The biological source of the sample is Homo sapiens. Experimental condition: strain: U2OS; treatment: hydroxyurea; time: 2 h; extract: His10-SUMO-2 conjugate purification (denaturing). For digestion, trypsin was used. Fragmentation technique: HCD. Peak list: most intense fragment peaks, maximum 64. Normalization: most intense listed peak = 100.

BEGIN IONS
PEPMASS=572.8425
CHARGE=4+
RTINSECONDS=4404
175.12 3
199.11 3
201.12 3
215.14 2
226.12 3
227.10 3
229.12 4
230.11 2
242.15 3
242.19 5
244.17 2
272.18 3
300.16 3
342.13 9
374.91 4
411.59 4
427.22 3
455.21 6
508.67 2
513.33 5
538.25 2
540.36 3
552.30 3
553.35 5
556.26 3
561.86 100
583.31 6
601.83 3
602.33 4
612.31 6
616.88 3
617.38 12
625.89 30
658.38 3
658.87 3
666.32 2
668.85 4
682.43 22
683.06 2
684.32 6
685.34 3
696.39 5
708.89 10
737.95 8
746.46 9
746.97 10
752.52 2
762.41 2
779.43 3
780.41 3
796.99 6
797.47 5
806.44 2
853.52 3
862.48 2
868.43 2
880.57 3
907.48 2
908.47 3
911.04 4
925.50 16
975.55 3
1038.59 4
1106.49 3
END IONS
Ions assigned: 175.12 y1 +R, 513.33 y8^2, 561.86 y9^2 +P, 374.91 y9^3, 625.89 y10^2 +Q, 682.43 y11^2 +I, 746.46 y12^2 +Q, 796.99 y13^2 +T, 853.52 y14^2 +I, 911.04 y15^2 +D, 975.55 y16^2 +E, 683.06 y17^3 +P, 242.19 b2 +LK, 583.31 b5 +PED, 696.39 b6 +I, 925.50 b8 +TQ, 1038.59 b9 +I, 540.36 y4-NH3, 752.52 y6-NH3, 880.57 y7-NH3, 553.35 y9-NH3^2, 617.38 y10-NH3^2, 737.95 y12-NH3^2, 779.43 b7-H2O, 780.41 b7-NH3, 907.48 b8-H2O, 908.47 b8-NH3, 199.11 int(PE-CO), 201.12 int(DI-CO), 215.14 int(IT), 226.12 int(QP), 227.10 int(PE), 229.12 int(DI), 230.11 int(TQ), 242.15 int(QI), 342.13 int(PED), 455.21 int(PEDI), 556.26 int(PEDIT), 684.32 int(PEDITQ), 746.97 y12^2 M+1
Match: LKPEDITQIQPQQLVLRLR, probability 99%
PTMs: none
Chemical formula: C102H178N30O29
Monoisotopic mass: 2287.3376 Da
Share of listed intensity explained: 80%
Bonds covered: 11 of 18
Protein: Integrin beta-1 (ITGB1, P05556)
Residues: 106-124
Species: Homo sapiens